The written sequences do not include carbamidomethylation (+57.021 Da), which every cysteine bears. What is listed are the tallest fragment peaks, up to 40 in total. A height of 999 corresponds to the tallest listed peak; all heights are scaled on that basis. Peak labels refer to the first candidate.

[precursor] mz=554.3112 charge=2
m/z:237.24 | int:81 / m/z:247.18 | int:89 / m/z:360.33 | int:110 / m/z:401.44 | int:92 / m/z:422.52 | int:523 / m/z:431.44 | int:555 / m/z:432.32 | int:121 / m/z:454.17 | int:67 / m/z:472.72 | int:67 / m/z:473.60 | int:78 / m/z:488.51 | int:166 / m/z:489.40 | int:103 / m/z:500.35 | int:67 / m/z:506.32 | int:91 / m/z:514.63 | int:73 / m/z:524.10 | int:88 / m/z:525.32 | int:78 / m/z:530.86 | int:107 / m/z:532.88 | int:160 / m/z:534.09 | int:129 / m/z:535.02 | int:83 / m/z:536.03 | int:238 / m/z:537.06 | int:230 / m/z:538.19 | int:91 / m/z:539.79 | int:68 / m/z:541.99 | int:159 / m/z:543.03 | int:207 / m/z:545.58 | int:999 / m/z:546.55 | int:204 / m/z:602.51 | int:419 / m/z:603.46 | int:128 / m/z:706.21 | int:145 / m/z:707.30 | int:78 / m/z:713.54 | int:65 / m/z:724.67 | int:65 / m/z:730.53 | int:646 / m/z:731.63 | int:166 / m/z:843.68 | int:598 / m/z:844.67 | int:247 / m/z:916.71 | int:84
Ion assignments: 237.24 a2, 247.18 b2-H2O, 360.33 b3-H2O, 401.44 y3, 422.52 y7++, 488.51 y4, 506.32 b4, 545.58 parent-H2O++, 602.51 y5, 603.46 y5 M+1, 713.54 y6-NH3, 730.53 y6, 731.63 y6 M+1, 843.68 y7, 844.67 y7 M+1
Suggested sequence: YTIQNSLLR, probability 0.99
Mods: none; Formula: C49H82N14O15; Precursor mass error: -0.5 ppm; Explained intensity: 57%; Bond coverage: 5 of 8

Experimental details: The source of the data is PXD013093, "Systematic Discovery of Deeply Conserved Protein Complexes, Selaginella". In terms of species, the sample is from Selaginella moellendorffii. The sample: run type: fraction series; material: green tissue; extract: native protein extract, size exclusion chromatography; fraction: SEC fraction 30. Protease: trypsin. Which instrument? Orbitrap Fusion Lumos. Expect fragment mass errors of up to 0.5 m/z.